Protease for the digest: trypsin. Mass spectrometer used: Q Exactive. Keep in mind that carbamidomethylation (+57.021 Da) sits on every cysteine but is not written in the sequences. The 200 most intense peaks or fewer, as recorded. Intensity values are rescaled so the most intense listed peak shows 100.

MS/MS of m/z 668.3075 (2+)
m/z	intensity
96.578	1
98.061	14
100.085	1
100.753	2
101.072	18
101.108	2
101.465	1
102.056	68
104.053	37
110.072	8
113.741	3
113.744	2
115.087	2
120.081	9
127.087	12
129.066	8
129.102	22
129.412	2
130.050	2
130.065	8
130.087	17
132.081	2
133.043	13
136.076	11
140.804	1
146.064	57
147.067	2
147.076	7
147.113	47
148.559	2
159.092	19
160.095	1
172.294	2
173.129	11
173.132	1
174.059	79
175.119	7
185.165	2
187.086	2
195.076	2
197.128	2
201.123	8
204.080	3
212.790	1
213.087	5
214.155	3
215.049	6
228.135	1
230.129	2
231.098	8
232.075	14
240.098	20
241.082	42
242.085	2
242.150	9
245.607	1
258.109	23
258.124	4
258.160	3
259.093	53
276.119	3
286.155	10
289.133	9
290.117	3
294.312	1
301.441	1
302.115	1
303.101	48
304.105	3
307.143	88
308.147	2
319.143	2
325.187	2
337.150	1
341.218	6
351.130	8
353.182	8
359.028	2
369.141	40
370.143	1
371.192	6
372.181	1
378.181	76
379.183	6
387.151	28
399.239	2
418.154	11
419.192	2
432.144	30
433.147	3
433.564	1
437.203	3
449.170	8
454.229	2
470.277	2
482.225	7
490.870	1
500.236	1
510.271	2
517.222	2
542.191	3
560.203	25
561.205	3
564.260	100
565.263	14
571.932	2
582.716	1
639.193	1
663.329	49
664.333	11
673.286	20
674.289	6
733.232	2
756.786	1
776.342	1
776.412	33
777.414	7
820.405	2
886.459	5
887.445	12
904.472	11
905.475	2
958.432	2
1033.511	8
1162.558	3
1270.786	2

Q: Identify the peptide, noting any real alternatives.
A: [Acetyl]-MEEQLVWACK
Estimated confidence: 99%

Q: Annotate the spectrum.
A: Imm-Q at 101.072 | Imm-K at 101.108 | Imm-E at 102.056 | Imm-M at 104.053 | y1-H2O at 129.102 | y1-NH3 at 130.087 | Imm-C(cam) at 133.043 | a1 at 146.064 | a1 isotope at 147.067 | y1 at 147.113 | Imm-W at 159.092 | Imm-W isotope at 160.095 | b1 at 174.059 | int. AC-CO at 204.080 | int. QL-CO at 214.155 | int. WA-CO at 230.129 | int. EE-CO at 231.098 | int. AC at 232.075 | int. EQ-H2O at 240.098 | int. EE-H2O at 241.082 | int. EE-H2O isotope at 242.085 | int. QL at 242.150 | int. EQ at 258.109 | int. WA at 258.124 | int. VW-CO at 258.160 | int. EE at 259.093 | int. VW at 286.155 | y2-H2O at 289.133 | y2-NH3 at 290.117 | b2 at 303.101 | b2 isotope at 304.105 | y2 at 307.143 | y2 isotope at 308.147 | int. QLV at 341.218 | int. EQL-H2O at 353.182 | int. EEQ-H2O at 369.141 | int. EEQ-H2O isotope at 370.143 | int. EQL at 371.192 | y3 at 378.181 | y3 isotope at 379.183 | int. EEQ at 387.151 | int. LVW at 399.239 | int. WAC at 418.154 | b3 at 432.144 | b3 isotope at 433.147 | int. LVWA at 470.277 | int. EEQL at 500.236 | int. VWAC at 517.222 | b4-H2O at 542.191 | b4 at 560.203 | b4 isotope at 561.205 | y4 at 564.260 | y4 isotope at 565.263 | y5 at 663.329 | y5 isotope at 664.333 | b5 at 673.286 | b5 isotope at 674.289 | y6 at 776.412 | y6 isotope at 777.414 | y7-NH3 at 887.445 | y7 at 904.472 | y7 isotope at 905.475 | b7 at 958.432 | y8 at 1033.511 | y9 at 1162.558

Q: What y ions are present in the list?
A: y1, y2, y3, y4, y5, y6, y7, y8 and y9.